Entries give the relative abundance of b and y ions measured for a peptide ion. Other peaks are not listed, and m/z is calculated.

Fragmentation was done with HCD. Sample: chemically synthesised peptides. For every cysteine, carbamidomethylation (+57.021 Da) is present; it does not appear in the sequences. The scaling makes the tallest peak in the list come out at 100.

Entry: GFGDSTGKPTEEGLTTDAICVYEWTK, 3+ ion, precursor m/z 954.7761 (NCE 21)
BEGIN PEAKS
147.113/14.0 = y1
205.097/9.3 = b2
248.160/17.4 = y2
377.146/11.1 = b4
434.240/28.3 = y3
549.768/8.9 = y8^2
563.282/40.8 = y4
632.278/8.9 = b13^2
688.820/16.9 = b14^2
693.324/10.5 = y11^2
726.346/47.5 = y5
739.344/21.2 = b15^2
743.848/12.5 = y12^2
750.342/21.3 = b8
825.414/24.9 = y6
847.381/35.2 = b17^2
847.394/35.2 = b9
882.900/35.3 = b18^2
939.442/23.6 = b19^2
948.442/9.1 = b10
985.445/100.0 = y7
1077.485/8.9 = b11
1098.529/47.0 = y8
1169.566/13.5 = y9
1263.549/10.5 = b13
1284.593/36.1 = y10
1385.641/21.0 = y11
1486.688/19.7 = y12
END PEAKS

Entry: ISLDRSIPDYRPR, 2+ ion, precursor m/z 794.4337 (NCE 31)
BEGIN PEAKS
175.119/7.1 = y1
272.172/13.7 = y2
502.270/3.2 = y8^2
580.320/41.7 = y9^2
585.336/5.2 = b5
591.336/90.0 = y4
658.852/4.5 = b11^2
707.378/9.8 = b12^2
803.416/4.7 = y6
997.531/100.0 = b9
1003.532/5.8 = y8
1316.696/5.2 = b11
END PEAKS

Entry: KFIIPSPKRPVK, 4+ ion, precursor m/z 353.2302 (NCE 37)
BEGIN PEAKS
147.113/43.2 = y1
276.171/29.2 = b2
343.234/12.8 = y3
362.745/62.7 = y6^2
389.255/77.1 = b3
406.261/22.5 = y7^2
499.335/48.4 = y4
502.339/31.3 = b4
627.430/72.9 = y5
724.483/100.0 = y6
811.515/47.2 = y7
END PEAKS

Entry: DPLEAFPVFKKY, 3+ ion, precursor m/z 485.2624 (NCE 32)
BEGIN PEAKS
182.081/14.2 = y1
213.087/36.0 = b2
310.176/43.2 = y2
326.171/18.0 = b3
342.708/1.5 = y5^2
391.234/100.0 = y6^2
438.271/22.0 = y3
455.214/20.9 = b4
464.768/25.0 = y7^2
500.287/12.2 = y8^2
526.251/40.4 = b5
564.808/27.1 = y9^2
585.340/52.1 = y4
621.350/15.7 = y10^2
669.876/2.3 = y11^2
673.319/34.4 = b6
684.408/20.0 = y5
770.372/1.5 = b7
781.461/82.1 = y6
928.529/8.6 = y7
999.566/11.4 = y8
1128.609/2.8 = y9
END PEAKS

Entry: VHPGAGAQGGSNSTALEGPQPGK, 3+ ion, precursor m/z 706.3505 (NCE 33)
BEGIN PEAKS
147.113/6.6 = y1
204.134/12.6 = y2
237.135/53.6 = b2
295.656/3.2 = b7^2
301.187/100.0 = y3
359.685/2.0 = b8^2
388.196/3.5 = b9^2
413.227/1.9 = y8^2
416.707/2.3 = b10^2
429.246/2.0 = y4
460.223/2.3 = b11^2
462.246/2.8 = b5
517.244/6.2 = b12^2
519.267/4.5 = b6
526.298/9.9 = y5
560.760/5.8 = b13^2
583.320/54.4 = y6
590.305/10.1 = b7
611.284/3.4 = b14^2
646.803/5.1 = b15^2
703.345/2.5 = b16^2
712.362/40.4 = y7
718.363/12.4 = b8
775.385/5.0 = b9
825.446/32.1 = y8
832.406/7.8 = b10
896.484/27.3 = y9
919.438/7.3 = b11
940.958/2.7 = y21^2
997.531/14.2 = y10
1033.481/5.7 = b12
1084.563/8.2 = y11
1120.513/2.4 = b13
1198.606/3.9 = y12
1292.598/6.0 = b15
1399.681/2.5 = y15
END PEAKS

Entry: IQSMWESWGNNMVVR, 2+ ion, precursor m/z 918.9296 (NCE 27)
BEGIN PEAKS
175.119/22.0 = y1
242.150/55.0 = b2
274.187/21.5 = y2
329.182/49.1 = b3
373.256/16.3 = y3
460.222/3.7 = b4
504.296/5.6 = y4
646.302/15.1 = b5
689.322/4.6 = y11^2
732.382/12.9 = y6
775.344/13.3 = b6
789.404/88.1 = y7
798.358/3.5 = y13^2
862.376/15.4 = b7
862.388/15.4 = y14^2
975.483/57.2 = y8
1062.515/100.0 = y9
1191.557/77.1 = y10
1377.637/55.5 = y11
1508.677/3.7 = y12
1595.709/45.7 = y13
END PEAKS

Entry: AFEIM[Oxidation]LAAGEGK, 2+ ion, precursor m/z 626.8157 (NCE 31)
BEGIN PEAKS
147.113/6.3 = y1
204.134/37.3 = y2
219.113/100.0 = b2
333.177/9.0 = y3
348.155/69.5 = b3
390.198/43.7 = y4
396.700/7.4 = y8^2
453.242/14.8 = y9^2
461.235/67.7 = y5
461.239/67.7 = b4
532.273/75.6 = y6
591.297/4.0 = y11^2
608.275/8.9 = b5
645.357/74.9 = y7
721.359/3.4 = b6
792.392/85.7 = y8
792.396/85.7 = b7
905.476/51.6 = y9
1034.519/42.2 = y10
1049.497/0.6 = b10
1181.587/0.7 = y11
END PEAKS

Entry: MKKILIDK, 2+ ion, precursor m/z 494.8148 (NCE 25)
BEGIN PEAKS
147.113/31.4 = y1
260.143/33.5 = b2
262.140/15.9 = y2
365.247/2.6 = y6^2
375.224/8.6 = y3
388.238/6.7 = b3
421.762/5.3 = b7^2
429.295/20.0 = y7^2
488.308/13.4 = y4
501.322/8.2 = b4
601.392/30.1 = y5
614.406/4.9 = b5
727.490/13.7 = b6
729.487/100.0 = y6
842.517/25.5 = b7
857.582/20.1 = y7
END PEAKS

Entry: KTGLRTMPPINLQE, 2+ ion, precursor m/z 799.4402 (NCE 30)
BEGIN PEAKS
148.060/3.5 = y1
230.150/3.2 = b2
276.119/35.4 = y2
389.203/9.9 = y3
443.252/16.4 = b8^2
491.779/24.3 = b9^2
548.321/23.7 = b10^2
556.357/3.5 = b5
605.342/100.0 = b11^2
657.404/2.9 = b6
661.884/79.4 = b12^2
713.383/6.9 = y6
725.914/55.5 = b13^2
788.445/58.8 = b7
810.436/48.6 = y7
885.497/12.5 = b8
982.550/5.5 = b9
1095.634/44.5 = b10
1209.677/30.1 = b11
1322.761/23.9 = b12
1368.730/3.7 = y12
1469.778/2.3 = y13
END PEAKS

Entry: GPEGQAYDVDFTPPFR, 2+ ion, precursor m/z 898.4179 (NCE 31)
BEGIN PEAKS
155.081/31.2 = b2
175.119/7.6 = y1
284.124/41.7 = b3
322.187/1.6 = y2
341.146/13.5 = b4
419.240/10.4 = y3
469.204/13.2 = b5
516.293/100.0 = y4
540.241/11.2 = b6
617.341/16.8 = y5
703.305/3.8 = b7
764.409/22.7 = y6
818.332/3.8 = b8
869.907/2.3 = y15^2
879.436/23.3 = y7
917.400/1.8 = b9
978.504/20.1 = y8
1032.427/1.6 = b10
1093.531/28.1 = y9
1179.495/0.7 = b11
1256.595/38.8 = y10
1280.543/1.5 = b12
1327.632/37.8 = y11
1455.690/4.2 = y12
1512.712/10.7 = y13
1641.754/3.0 = y14
END PEAKS

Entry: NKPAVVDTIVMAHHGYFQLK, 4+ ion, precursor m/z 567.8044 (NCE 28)
BEGIN PEAKS
147.113/16.7 = y1
243.145/4.0 = b2
260.197/13.3 = y2
268.166/10.7 = y4^2
340.198/3.2 = b3
362.703/4.1 = b7^2
411.235/11.3 = b4
413.227/14.5 = b8^2
444.229/3.6 = y11^3
510.303/48.9 = b5
515.267/12.0 = y8^2
550.785/16.6 = y9^2
609.372/12.4 = b6
616.306/44.0 = y10^2
665.840/100.0 = y11^2
670.340/10.5 = b18^3
676.024/15.8 = y18^3
722.382/34.3 = y12^2
724.399/11.4 = b7
755.409/14.2 = y6
757.401/13.2 = b14^2
772.906/24.4 = y13^2
825.446/23.4 = b8
830.419/46.1 = y14^2
879.953/11.9 = y15^2
892.468/16.9 = y7
938.531/4.5 = b9
END PEAKS

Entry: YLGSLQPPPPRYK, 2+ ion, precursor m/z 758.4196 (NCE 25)
BEGIN PEAKS
277.155/2.8 = b2
310.176/1.6 = y2
334.176/0.9 = b3
421.208/5.3 = b4
427.748/4.7 = y7^2
534.292/4.4 = b5
620.346/7.1 = y11^2
660.383/3.7 = y5
662.351/25.8 = b6
676.888/1.3 = y12^2
759.404/6.4 = b7
854.488/100.0 = y7
856.456/1.0 = b8
982.547/11.8 = y8
1095.631/1.7 = y9
1239.684/3.3 = y11
END PEAKS